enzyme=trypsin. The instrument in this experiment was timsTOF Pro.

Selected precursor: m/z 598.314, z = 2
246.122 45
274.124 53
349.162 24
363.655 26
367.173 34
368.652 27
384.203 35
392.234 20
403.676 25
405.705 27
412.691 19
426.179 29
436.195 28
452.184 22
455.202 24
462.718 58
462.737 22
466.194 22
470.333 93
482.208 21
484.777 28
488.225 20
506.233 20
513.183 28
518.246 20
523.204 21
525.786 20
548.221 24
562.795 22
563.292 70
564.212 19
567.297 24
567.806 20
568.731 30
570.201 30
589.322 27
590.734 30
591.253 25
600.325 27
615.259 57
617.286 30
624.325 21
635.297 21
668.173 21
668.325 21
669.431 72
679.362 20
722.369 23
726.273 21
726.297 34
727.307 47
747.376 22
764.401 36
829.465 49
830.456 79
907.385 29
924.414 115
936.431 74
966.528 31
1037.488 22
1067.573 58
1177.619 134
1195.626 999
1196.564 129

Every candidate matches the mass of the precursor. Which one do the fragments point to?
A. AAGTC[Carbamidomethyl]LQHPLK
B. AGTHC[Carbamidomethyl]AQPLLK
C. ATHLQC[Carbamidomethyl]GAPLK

Choose B, AGTHC[Carbamidomethyl]AQPLLK. Matching b and y ions: 2 for A, 10 for B and 2 for C.

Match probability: 99%
Peak labels: 470.33 is y4 | 669.43 is y6 | 829.47 is y7 | 966.53 is y8 | 1067.57 is y9 | 562.80 is y10++ | 367.17 is b4 | 726.30 is b7 | 363.66 is b7++ | 936.43 is b9 | 349.16 is b4-H2O | 589.32 is precursor-H2O++ | 1195.63 is precursor